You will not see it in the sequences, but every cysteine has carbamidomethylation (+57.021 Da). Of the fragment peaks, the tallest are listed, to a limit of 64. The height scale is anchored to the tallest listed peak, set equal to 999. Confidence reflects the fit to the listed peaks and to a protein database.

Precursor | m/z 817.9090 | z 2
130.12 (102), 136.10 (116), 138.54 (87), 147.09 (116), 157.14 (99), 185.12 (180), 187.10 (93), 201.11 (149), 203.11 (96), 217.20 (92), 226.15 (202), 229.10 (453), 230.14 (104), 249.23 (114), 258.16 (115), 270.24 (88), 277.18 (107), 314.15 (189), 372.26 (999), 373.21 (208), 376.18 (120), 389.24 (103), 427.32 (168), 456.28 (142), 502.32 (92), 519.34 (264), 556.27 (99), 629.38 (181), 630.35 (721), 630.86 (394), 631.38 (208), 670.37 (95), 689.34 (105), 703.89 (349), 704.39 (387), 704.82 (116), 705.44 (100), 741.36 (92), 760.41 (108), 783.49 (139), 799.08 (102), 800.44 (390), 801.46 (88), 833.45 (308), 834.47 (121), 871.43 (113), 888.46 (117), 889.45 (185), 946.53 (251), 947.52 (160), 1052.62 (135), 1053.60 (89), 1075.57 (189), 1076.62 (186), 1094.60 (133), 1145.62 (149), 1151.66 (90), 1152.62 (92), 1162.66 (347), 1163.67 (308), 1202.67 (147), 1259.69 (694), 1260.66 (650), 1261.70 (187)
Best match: IDFPSEIENAFPQK [almost certain]
PTMs: none | Bond coverage: 10 of 13 | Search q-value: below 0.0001 | Observed mass: 1633.803 Da | Order taken from the database: I1-D2, N9-A10, P12-Q13
Annotation:
* 147.09 = y1 +K
* 372.26 = y3 +PQ
* 519.34 = y4 +F
* 704.39 = y6 +NA
* 833.45 = y7 +E
* 946.53 = y8 +I
* 1075.57 = y9 +E
* 1162.66 = y10 +S
* 1259.69 = y11 +P
* 630.35 = y11++
* 703.89 = y12++ +F
* 229.10 = b2 +ID
* 376.18 = b3 +F
* 689.34 = b6 +PSE
* 130.12 = y1-NH3
* 258.16 = y2-NH3
* 502.32 = y4-NH3
* 1145.62 = y10-NH3
* 201.11 = a2
* 373.21 = y3 M+1
* 834.47 = y7 M+1
* 947.52 = y8 M+1
* 1163.67 = y10 M+1
* 1260.66 = y11 M+1

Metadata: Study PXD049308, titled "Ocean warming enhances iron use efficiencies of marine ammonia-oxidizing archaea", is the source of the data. The sample derives from Nitrosopumilus maritimus SCM1. The sample: strain: SCM1; material: whole cells; medium: trace metal clean medium with 1 mM ammonia. Digested with trypsin. Tandem mass spectra were obtained on Orbitrap Fusion. Fragments were measured at unit resolution, so match them within 0.5 m/z.